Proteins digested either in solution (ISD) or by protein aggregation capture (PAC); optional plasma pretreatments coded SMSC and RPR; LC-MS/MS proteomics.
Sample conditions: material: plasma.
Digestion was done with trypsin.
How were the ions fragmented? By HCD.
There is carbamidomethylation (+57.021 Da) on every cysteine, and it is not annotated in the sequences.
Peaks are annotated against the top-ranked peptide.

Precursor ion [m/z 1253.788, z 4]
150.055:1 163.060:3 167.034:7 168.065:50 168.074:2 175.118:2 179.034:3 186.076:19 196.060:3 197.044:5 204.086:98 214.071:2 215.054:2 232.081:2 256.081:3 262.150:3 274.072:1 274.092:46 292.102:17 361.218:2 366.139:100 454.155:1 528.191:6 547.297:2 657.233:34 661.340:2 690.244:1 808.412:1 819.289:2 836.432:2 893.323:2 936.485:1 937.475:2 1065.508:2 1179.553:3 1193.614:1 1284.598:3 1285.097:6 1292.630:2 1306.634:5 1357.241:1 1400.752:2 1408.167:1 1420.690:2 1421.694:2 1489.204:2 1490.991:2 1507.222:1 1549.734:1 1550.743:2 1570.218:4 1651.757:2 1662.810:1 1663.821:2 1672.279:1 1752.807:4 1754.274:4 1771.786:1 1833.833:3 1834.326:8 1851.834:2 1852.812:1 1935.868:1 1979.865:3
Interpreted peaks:
ion	m/z
y_1 +R	175.118
y_2 +S	262.150
y_3 +V	361.218
y_4 +W	547.297
y_5 +N	661.340
y_6 +F	808.412
y_8 +EQ	1065.508
y_9 +N	1179.553
y_10 +L	1292.630
y_11 +Q	1420.690
y_12 +E	1549.734
y_13 +L	1662.810
oxonium HexNAc-2H2O	168.065
oxonium HexNAc-H2O	186.076
oxonium HexNAc	204.086
oxonium NeuAc-H2O	274.092
oxonium NeuAc	292.102
oxonium HexHexNAc	366.139
oxonium Hex2HexNAc	528.191
oxonium HexHexNAcNeuAc	657.233
Y1^2+	1306.634
Y2^2+	1408.167
Y3^2+	1489.204
Y4^2+	1570.218
y_11 13C	1421.694
y_12 13C	1550.743
y_13 13C	1663.821
Leading candidate: MLN[Glycan:HexNAc5Hex8NeuAc1]TSSLLEQLNEQFNWVSR
ID confidence: highly likely
Monoisotopic mass: 5011.0943 Da
Cleavages seen: 12 of 19
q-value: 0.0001
Order not shown by the fragments: M1-L7, E13-Q14